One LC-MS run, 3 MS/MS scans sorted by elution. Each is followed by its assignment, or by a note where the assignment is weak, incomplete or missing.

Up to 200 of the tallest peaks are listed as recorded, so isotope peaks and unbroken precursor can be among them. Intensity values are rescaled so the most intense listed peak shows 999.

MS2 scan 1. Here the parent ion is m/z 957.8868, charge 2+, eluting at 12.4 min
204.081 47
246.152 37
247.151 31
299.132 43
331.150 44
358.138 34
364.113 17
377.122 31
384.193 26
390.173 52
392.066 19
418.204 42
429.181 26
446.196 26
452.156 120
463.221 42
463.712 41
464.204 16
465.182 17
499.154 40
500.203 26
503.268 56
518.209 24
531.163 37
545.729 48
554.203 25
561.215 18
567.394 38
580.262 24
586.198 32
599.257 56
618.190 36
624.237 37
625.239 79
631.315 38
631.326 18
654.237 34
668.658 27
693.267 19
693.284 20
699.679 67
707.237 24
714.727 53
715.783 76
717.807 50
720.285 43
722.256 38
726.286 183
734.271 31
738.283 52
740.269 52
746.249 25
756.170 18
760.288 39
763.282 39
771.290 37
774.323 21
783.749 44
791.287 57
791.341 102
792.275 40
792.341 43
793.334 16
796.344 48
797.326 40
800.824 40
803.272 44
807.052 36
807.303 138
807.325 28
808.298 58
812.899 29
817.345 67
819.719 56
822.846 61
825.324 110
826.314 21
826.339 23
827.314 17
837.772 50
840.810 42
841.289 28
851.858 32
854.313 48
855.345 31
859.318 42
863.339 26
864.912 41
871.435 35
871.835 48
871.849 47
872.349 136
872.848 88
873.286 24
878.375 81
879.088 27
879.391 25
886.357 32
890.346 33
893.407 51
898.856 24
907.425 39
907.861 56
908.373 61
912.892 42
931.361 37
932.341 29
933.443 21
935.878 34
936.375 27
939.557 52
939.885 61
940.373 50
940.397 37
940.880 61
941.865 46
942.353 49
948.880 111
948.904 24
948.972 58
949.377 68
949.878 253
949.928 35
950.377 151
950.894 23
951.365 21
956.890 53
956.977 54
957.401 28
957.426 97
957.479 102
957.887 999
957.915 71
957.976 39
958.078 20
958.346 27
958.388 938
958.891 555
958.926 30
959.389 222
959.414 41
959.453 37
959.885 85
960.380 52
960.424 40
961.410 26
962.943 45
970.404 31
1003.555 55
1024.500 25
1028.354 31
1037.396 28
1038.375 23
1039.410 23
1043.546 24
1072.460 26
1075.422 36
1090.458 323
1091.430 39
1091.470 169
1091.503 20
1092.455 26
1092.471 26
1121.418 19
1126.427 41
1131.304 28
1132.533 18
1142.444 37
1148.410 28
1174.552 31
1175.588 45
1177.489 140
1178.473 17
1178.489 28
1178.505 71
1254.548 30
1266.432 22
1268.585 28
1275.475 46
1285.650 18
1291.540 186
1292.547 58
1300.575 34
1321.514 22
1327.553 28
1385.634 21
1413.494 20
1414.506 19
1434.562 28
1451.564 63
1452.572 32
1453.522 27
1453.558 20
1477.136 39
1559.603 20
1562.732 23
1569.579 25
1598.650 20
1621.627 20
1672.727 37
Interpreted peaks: 246.152 -> y2, 631.315 -> y5, 791.341 -> y6, 878.375 -> y7, 1090.458 -> y9, 545.729 -> y9²⁺, 1177.489 -> y10, 1291.540 -> y11, 1451.564 -> y12, 726.286 -> y12²⁺, 1598.650 -> y13, 871.849 -> y15²⁺, 464.204 -> b5, 624.237 -> b6, 738.283 -> b7, 825.324 -> b8, 1037.396 -> b10, 1413.494 -> b13, 774.323 -> y6-NH3, 1072.460 -> y9-H2O, 1434.562 -> y12-NH3, 863.339 -> y15-NH3²⁺, 898.856 -> y16-NH3²⁺, 299.132 -> b4-H2O, 446.196 -> b5-H2O, 720.285 -> b7-H2O, 807.303 -> b8-H2O, 1266.432 -> b12-H2O, 797.326 -> a8, 948.880 -> prec-H2O²⁺, 957.887 -> prec²⁺, 452.156 -> int(GSFC(cam)), 792.341 -> y6 iso1, 949.377 -> prec-H2O²⁺ iso1, 1091.470 -> y9 iso1, 1092.471 -> y9 iso2, 1178.489 -> y10 iso1, 1292.547 -> y11 iso1, 1414.506 -> b13 iso1, 1452.572 -> y12 iso1
ID: TAGSFC(cam)NSPDSC(cam)EQQAR
Match probability: 99%
PTMs: carbamidomethylation on C6 and carbamidomethylation on C12 | Share of listed intensity explained: 31% | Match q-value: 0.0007 | Protein's organism: Mus musculus

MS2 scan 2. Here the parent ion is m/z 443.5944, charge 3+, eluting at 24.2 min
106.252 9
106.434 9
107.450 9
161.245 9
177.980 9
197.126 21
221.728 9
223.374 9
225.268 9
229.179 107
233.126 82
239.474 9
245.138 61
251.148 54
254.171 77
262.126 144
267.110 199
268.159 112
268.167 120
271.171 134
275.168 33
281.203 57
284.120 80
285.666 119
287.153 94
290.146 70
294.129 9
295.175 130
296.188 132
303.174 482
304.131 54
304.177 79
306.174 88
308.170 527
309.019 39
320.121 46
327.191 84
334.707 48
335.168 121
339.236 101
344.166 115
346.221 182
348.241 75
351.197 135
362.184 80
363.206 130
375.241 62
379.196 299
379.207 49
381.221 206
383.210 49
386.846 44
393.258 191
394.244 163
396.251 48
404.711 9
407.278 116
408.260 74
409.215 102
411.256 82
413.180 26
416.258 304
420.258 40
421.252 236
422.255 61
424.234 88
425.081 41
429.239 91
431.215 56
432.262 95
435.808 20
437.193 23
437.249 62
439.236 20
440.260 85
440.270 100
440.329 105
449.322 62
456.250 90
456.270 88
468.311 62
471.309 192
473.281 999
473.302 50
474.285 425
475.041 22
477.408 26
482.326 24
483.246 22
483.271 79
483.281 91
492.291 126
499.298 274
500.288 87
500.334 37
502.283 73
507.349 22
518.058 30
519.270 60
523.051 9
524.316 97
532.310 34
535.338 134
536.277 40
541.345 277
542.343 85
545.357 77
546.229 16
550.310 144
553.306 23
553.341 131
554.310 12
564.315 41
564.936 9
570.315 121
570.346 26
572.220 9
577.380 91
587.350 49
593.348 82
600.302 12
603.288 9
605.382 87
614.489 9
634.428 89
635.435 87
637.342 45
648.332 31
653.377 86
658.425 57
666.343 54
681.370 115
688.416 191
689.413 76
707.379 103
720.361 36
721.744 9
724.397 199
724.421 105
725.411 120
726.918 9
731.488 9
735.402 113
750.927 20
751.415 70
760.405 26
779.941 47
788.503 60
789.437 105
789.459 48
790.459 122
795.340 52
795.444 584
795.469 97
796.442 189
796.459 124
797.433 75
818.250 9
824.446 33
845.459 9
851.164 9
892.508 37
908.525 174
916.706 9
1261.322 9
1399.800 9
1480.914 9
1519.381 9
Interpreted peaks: 303.174 -> y3, 416.258 -> y4, 473.281 -> y5, 285.666 -> y6²⁺, 653.377 -> y7, 327.191 -> y7²⁺, 724.421 -> y8, 795.444 -> y9, 908.525 -> y10, 308.170 -> b3, 421.252 -> b4, 605.382 -> b6, 456.250 -> y5-NH3, 553.306 -> y6-NH3, 707.379 -> y8-NH3, 393.258 -> a4, 577.380 -> a6, 268.167 -> int(PGL), 304.177 -> y3 iso1, 422.255 -> b4 iso1, 474.285 -> y5 iso1, 554.310 -> y6-NH3 iso1, 796.442 -> y9 iso1
ID: GHLLLAAT(-h2o)PGLAGR
Match probability: 90%
PTMs: dehydration on T8 | Share of listed intensity explained: 34% | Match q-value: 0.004 | Protein's organism: Mus musculus

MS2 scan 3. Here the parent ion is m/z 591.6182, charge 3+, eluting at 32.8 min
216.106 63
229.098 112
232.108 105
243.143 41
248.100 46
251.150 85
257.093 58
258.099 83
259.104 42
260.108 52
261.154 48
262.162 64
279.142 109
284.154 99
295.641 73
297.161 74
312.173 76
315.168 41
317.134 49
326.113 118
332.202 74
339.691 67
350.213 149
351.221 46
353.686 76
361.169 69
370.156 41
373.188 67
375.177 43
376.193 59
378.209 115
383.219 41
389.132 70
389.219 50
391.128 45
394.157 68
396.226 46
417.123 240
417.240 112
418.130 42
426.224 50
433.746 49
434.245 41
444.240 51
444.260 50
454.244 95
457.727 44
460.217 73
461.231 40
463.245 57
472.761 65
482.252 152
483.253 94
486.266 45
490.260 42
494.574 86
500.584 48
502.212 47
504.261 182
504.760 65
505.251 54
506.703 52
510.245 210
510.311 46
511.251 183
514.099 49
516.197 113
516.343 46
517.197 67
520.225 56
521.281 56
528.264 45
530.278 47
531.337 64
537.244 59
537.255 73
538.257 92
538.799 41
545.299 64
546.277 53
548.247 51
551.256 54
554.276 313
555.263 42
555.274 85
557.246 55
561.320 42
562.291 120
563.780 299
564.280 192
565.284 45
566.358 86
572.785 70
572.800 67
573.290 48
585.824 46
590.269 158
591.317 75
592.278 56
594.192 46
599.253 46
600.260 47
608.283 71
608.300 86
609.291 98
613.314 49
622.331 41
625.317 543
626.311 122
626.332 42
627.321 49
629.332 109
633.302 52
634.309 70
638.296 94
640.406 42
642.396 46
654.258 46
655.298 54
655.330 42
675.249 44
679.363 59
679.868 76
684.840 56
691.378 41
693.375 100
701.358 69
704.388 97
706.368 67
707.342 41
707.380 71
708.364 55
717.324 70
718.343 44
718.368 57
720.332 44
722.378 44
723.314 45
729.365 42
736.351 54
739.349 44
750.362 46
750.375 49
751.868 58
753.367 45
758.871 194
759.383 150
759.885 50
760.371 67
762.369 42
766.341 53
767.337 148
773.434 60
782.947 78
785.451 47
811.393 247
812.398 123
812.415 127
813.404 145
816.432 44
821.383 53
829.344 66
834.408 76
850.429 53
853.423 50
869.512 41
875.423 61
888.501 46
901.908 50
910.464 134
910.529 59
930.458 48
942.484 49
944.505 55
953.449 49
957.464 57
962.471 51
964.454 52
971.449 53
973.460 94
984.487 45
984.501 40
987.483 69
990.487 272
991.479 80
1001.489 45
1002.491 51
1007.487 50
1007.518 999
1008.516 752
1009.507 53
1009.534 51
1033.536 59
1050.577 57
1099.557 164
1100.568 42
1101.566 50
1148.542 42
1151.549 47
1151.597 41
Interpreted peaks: 312.173 -> y2, 426.224 -> y3, 554.276 -> y4, 625.317 -> y5, 811.393 -> y6, 910.464 -> y7, 1007.518 -> y8, 504.261 -> y8²⁺, 572.785 -> y9²⁺, 629.332 -> y10²⁺, 758.871 -> y12²⁺, 257.093 -> b2, 417.123 -> b3, 516.197 -> b4, 766.341 -> b6, 962.471 -> b8, 1148.542 -> b9, 537.255 -> y4-NH3, 608.283 -> y5-NH3, 990.487 -> y8-NH3, 750.362 -> y12-NH3²⁺, 229.098 -> a2, 389.132 -> a3, 373.188 -> int(IC(cam)V), 454.244 -> int(PVWA), 510.245 -> int(C(cam)VLH), 418.130 -> b3 iso1, 504.760 -> y8²⁺ iso1, 517.197 -> b4 iso1, 555.274 -> y4 iso1, 573.290 -> y9²⁺ iso1, 812.398 -> y6 iso1, 1008.516 -> y8 iso1
ID: C(pyrocam)IC(cam)VLHPVWAQNHR
Match probability: 75%
Other contenders: something unlisted, 25%

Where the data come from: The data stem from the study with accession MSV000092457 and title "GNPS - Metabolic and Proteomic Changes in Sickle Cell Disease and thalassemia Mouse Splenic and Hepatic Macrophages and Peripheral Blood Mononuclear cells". Species of origin: Mus musculus. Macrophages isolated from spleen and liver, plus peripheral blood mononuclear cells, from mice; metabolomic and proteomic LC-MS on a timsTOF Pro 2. Conditions of this sample: material: spleen macrophages; health: beta-thalassemia; genotype: Hbbth3/+ (heterozygous beta1/beta2 globin deletion). Cleaved with trypsin. Instrument: timsTOF Pro 2.